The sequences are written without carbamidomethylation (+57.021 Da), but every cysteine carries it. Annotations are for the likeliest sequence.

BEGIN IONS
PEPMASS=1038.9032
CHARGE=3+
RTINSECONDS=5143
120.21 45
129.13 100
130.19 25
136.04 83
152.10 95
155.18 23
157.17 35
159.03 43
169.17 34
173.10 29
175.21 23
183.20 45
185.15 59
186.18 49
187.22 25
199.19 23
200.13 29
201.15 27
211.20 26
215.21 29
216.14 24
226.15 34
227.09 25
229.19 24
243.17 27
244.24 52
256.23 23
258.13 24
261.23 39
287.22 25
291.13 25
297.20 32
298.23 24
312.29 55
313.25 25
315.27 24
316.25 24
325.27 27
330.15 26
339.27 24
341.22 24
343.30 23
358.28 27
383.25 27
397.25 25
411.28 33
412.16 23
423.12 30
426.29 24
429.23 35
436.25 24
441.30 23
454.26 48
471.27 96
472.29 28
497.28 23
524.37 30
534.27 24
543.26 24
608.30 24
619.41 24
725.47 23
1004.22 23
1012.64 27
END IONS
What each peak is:
y2: 261.23
y4: 471.27
b2: 185.15
b3: 256.23
b6: 543.26
y1-H2O: 129.13
y2-H2O: 243.17
b4-H2O: 339.27
b8-H2O: 725.47
a2: 157.17
b5-H2O or y4-NH3: 454.26
imm. F: 120.21
imm. W: 159.03
Match: IAATN(deam)AISDIFAM(ox)GGKPIMAIAILGWPINK (prob. 30%); IAATNAISDIFAM(ox)GGKPIMAIAILGWPINK at M+1 (prob. 20%)
Measured neutral mass: 3113.688 Da

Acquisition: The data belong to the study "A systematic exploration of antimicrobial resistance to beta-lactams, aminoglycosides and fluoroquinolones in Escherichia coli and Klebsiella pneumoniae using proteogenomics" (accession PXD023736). Organism(s): Escherichia coli. Clinical Escherichia coli and Klebsiella pneumoniae isolates were profiled by whole genome sequencing, broth microdilution susceptibility testing and shotgun proteomics to see which antimicrobial resistance proteins can be detected by LC-MS/MS and explain resistance to beta-lactams, aminoglycosides and fluoroquinolones. Protein abundances, including porins, were compared between resistant and susceptible isolates. Experimental condition: material: cell pellet; medium: Mueller-Hinton II broth; time: overnight culture. The digest was prepared with trypsin. The instrument was Orbitrap Fusion Lumos, and the fragmentation method was HCD. Fragment masses are of low resolution, good to about 0.5 m/z.